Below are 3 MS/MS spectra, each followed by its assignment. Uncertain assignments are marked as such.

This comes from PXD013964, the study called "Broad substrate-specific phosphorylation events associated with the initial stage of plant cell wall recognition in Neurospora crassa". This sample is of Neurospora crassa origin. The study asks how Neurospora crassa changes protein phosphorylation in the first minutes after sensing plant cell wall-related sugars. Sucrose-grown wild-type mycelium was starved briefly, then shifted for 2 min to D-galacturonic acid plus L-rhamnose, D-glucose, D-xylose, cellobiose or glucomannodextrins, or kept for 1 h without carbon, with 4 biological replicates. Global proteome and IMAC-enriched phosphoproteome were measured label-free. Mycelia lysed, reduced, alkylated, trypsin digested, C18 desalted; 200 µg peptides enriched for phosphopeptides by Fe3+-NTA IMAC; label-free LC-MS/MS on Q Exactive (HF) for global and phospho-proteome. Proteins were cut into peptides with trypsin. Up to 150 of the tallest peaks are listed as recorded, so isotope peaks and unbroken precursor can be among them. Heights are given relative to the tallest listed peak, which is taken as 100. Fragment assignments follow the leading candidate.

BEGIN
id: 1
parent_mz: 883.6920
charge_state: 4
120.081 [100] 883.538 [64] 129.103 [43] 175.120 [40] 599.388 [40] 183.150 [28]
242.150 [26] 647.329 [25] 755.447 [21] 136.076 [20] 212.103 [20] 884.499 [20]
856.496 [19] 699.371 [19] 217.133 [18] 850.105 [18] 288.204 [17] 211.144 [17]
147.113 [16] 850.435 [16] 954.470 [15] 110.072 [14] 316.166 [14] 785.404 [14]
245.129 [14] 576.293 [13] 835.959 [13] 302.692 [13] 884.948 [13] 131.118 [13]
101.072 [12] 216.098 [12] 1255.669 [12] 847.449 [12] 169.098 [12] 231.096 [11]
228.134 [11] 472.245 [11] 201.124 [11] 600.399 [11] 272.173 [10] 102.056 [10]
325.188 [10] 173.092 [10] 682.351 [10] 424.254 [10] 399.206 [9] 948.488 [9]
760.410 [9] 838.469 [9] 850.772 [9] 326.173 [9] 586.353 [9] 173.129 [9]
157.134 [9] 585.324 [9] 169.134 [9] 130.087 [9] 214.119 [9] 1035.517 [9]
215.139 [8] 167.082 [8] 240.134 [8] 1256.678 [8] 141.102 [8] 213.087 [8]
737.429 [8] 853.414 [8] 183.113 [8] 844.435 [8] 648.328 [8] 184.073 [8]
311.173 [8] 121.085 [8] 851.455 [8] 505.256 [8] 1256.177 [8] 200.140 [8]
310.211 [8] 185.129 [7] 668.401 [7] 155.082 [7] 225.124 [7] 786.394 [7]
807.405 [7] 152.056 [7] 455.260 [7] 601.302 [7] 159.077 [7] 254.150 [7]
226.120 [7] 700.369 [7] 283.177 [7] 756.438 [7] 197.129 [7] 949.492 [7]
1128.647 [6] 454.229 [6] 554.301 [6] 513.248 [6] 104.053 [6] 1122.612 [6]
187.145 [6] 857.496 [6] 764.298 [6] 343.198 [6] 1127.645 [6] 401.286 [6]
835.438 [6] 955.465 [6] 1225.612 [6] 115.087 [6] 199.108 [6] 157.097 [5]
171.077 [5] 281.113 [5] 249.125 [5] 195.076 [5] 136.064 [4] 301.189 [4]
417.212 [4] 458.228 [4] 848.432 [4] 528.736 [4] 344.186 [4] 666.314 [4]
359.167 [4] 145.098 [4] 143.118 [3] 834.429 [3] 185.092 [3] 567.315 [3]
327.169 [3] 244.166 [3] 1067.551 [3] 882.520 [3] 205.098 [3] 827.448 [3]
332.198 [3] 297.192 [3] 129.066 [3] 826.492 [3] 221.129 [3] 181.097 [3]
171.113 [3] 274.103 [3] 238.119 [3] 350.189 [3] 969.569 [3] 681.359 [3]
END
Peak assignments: 120.081 immonium F, 175.120 y1, 599.388 y5, 242.150 b2, 755.447 y7-H3PO4, 856.496 y8-H3PO4, 699.371 b6, 288.204 y2, 954.470 y8, 316.166 PFA internal, 576.293 y10-NH3^2, 101.072 immonium Q, 472.245 b4, 102.056 immonium E, 325.188 b3-H2O, 682.351 b6-NH3, 424.254 NPIV internal, 326.173 b3-NH3, 585.324 b5, 853.414 y7, 311.173 VNP internal, 121.085 immonium F iso1, 310.211 PIV internal, 668.401 y6-H3PO4, 225.124 b2-NH3, 700.369 b6 iso1, 1128.647 y11-H3PO4 iso1, 454.229 b4-H2O, 1122.612 b10, 857.496 y8-H3PO4 iso1, 343.198 b3, 1127.645 y11-H3PO4, 401.286 y3, 955.465 y8 iso1, 1225.612 y11, 417.212 PFAT internal, 458.228 TEIN internal, 567.315 b5-H2O, 1067.551 y9, 274.103 TGD internal, 969.569 y9-H3PO4, 681.359 b6-H2O
Call: LQTEINPIVNPFATATGDSSTFGTLTSS[+79.9663]PTLIR with an M+2 precursor (moderate) / LQTEINPIVNPFATATGDSSTFGTLTS[+79.9663]SPTLIR with an M+2 precursor (very weak)
Protein match: Protein kinase (stk-26, Q1K7L4)

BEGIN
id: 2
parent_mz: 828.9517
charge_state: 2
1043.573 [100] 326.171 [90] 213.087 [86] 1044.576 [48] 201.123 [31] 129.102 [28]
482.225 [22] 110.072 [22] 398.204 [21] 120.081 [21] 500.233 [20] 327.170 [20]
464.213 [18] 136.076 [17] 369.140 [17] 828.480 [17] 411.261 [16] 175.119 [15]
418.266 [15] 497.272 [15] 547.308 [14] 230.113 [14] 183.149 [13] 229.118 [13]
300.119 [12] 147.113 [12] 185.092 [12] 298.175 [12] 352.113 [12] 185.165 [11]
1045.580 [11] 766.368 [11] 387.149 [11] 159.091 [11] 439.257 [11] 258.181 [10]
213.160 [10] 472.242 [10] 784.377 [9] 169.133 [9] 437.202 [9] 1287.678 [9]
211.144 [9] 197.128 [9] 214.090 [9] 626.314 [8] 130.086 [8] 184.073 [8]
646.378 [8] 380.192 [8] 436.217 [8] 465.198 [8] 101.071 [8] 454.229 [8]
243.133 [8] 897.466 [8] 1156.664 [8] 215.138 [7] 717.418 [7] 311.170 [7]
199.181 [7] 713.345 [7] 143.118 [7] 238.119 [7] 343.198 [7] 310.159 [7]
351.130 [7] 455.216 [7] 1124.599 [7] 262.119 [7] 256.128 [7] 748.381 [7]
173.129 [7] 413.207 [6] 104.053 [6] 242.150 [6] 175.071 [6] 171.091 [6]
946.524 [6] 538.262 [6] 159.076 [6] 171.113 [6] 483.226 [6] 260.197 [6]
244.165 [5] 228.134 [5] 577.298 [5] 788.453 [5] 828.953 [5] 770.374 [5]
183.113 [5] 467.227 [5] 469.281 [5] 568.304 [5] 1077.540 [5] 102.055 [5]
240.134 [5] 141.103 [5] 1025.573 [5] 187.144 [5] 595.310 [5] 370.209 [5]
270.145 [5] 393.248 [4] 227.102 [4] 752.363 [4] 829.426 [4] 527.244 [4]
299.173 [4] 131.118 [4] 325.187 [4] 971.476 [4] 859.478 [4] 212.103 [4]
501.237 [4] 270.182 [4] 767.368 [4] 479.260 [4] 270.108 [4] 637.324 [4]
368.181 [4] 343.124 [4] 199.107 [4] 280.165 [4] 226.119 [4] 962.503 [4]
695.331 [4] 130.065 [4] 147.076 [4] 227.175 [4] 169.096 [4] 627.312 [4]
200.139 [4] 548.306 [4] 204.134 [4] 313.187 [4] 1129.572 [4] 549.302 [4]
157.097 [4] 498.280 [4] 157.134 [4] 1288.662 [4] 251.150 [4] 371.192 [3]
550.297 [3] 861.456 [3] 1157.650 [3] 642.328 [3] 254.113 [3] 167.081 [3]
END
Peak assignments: 1043.573 y11, 326.171 PDL internal, 1044.576 y11 iso1, 129.102 y1-H2O, 482.225 b5-H2O, 398.204 PSAAA internal, 500.233 b5, 369.140 b4-H2O, 411.261 LIPS internal, 418.266 y4, 497.272 PSAAAV internal, 547.308 y5, 230.113 SAA internal, 300.119 SPD internal, 147.113 y1, 298.175 IPS internal, 1045.580 y11 iso2, 387.149 b4, 439.257 PDLI internal, 472.242 a5, 130.086 y1-NH3, 646.378 y6, 1156.664 y12, 717.418 y7, 238.119 PSA-H2O internal, 256.128 PSA internal, 242.150 AAV internal, 175.071 b2, 946.524 y10, 483.226 b5-H2O iso1, 260.197 y2, 788.453 y8, 102.055 immonium E, 1025.573 y11-H2O, 595.310 b6-H2O, 212.103 SAA-H2O internal, 501.237 b5 iso1, 280.165 IPS-H2O internal, 147.076 a2, 548.306 y5 iso1, 313.187 AAAV internal, 498.280 PSAAAV internal iso1, 371.192 AAVE internal, 254.113 b3-H2O
Call: SSPDLIPSAAAVESAIK with an M+1 precursor (very strong)
Protein match: Phophatase 2C family protein (NCU01767, F5HHC3)
Residues whose order the peaks leave open: P3-D4, S8-A9, S14-A15

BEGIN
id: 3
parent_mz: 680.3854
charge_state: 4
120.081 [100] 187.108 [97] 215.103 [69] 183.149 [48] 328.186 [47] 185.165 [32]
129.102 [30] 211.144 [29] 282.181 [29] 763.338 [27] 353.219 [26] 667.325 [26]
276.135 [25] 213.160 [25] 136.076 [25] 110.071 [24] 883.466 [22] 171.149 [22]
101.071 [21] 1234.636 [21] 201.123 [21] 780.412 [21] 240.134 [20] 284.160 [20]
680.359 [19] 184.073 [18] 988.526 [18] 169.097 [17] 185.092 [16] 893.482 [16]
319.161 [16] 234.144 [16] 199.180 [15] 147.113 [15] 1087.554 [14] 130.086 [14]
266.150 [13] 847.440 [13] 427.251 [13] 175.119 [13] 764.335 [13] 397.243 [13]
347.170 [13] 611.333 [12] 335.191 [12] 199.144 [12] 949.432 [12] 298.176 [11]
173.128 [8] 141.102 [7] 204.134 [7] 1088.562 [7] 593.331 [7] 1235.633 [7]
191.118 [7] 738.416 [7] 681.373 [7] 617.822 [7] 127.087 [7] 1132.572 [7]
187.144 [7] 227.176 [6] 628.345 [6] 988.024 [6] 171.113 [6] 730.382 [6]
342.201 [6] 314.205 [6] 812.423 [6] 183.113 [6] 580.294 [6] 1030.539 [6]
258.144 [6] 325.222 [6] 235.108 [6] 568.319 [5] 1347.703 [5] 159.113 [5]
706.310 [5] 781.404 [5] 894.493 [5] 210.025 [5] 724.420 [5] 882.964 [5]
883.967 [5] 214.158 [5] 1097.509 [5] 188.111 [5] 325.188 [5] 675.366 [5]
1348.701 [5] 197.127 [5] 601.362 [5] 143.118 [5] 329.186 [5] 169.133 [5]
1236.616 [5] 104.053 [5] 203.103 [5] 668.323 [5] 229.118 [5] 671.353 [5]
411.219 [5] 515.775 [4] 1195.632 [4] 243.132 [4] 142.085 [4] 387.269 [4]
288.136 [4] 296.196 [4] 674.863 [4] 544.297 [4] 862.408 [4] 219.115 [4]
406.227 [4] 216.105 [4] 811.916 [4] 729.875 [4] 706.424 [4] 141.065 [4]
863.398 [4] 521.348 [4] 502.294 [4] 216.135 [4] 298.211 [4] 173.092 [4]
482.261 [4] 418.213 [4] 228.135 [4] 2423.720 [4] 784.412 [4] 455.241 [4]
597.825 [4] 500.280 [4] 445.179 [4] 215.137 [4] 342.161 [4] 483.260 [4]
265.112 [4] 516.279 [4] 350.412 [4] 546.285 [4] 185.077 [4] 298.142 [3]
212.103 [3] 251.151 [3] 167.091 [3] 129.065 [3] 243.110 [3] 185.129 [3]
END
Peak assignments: 120.081 immonium F, 187.108 a2, 215.103 b2, 183.149 LP-CO internal, 328.186 b3, 185.165 VI-CO internal, 129.102 y1-H2O, 211.144 LP internal, 282.181 PLA internal, 353.219 PLAA internal, 667.325 y7, 276.135 FQ internal, 213.160 VI internal, 110.071 immonium H, 883.466 y17^2 iso1, 101.071 immonium Q, 1234.636 y12, 201.123 VT internal, 780.412 y8, 988.526 y19^2 iso1, 185.092 TT-H2O internal, 893.482 y9, 234.144 y2, 199.180 LL-CO internal, 147.113 y1, 1087.554 y11, 130.086 y1-NH3, 847.440 y16^2, 427.251 b4, 347.170 AFQ internal, 611.333 b6-H2O, 335.191 y3, 173.128 VT-CO internal, 1088.562 y11 iso1, 1235.633 y12 iso1, 617.822 y12^2, 187.144 TL-CO internal, 227.176 LL internal, 628.345 PLAAFQ internal, 988.024 y19^2, 730.382 y14-NH3^2 iso1, 314.205 IVT internal, 812.423 y15^2 iso1, 183.113 VT-H2O internal, 580.294 y6, 1030.539 y10, 1347.703 y13, 894.493 y9 iso1, 724.420 b7-H2O, 882.964 y17^2, 883.967 y17^2 iso2, 188.111 a2 iso1, 675.366 prec-H2O^4, 1348.701 y13 iso1, 197.127 TL-H2O internal, 329.186 b3 iso1, 203.103 TT internal, 668.323 y7 iso1, 515.775 y10^2, 296.196 IVT-H2O internal, 544.297 y11^2, 406.227 y4, 216.105 b2 iso1, 811.916 y15^2, 729.875 y14-NH3^2, 216.135 y2-H2O, 173.092 AT internal, 455.241 IFGH internal, 215.137 TL internal, 516.279 y10^2 iso1, 251.151 HL internal, 185.129 LA internal
Call: DVIVTTLPLAAFQIFGHLLSSSATSK with an M+2 precursor (very strong)
Protein match: ER to Golgi transporter (NCU05453, Q1K8R1)
Residues whose order the peaks leave open: D1-V2, T5-L7, P8-L9, F12-Q13